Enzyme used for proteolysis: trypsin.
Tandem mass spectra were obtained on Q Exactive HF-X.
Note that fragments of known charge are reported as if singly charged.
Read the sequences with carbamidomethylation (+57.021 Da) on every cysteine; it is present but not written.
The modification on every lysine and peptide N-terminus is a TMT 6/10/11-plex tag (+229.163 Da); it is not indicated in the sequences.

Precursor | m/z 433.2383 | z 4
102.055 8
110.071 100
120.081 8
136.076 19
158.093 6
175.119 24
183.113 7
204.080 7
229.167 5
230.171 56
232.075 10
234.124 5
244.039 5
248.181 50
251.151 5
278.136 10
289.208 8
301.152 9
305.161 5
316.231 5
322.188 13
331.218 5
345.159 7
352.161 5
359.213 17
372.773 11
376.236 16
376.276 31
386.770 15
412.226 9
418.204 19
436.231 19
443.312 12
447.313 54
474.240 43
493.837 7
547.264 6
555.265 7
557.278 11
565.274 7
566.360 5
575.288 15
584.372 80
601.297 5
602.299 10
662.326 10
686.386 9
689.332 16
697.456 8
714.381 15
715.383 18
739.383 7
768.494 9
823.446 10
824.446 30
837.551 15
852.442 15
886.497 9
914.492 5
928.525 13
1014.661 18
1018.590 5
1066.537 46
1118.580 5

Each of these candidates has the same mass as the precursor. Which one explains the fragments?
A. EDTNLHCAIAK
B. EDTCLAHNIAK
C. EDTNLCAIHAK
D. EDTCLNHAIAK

Select C (EDTNLCAIHAK).

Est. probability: 99%
What each peak is: 110.071 = Imm-H, 584.372 = y3, 230.171 = cleaved tag, 447.313 = y2, 474.240 = b2, 376.276 = y1, 359.213 = b1, 376.236 = y5-NH3++, 689.332 = b4, 575.288 = b3, 322.188 = internal-AIH, 928.525 = y6, 557.278 = b3-H2O, 768.494 = y5, 697.456 = y4, 102.055 = Imm-E, 345.159 = internal-LCA, 566.360 = y3-H2O, 331.218 = a1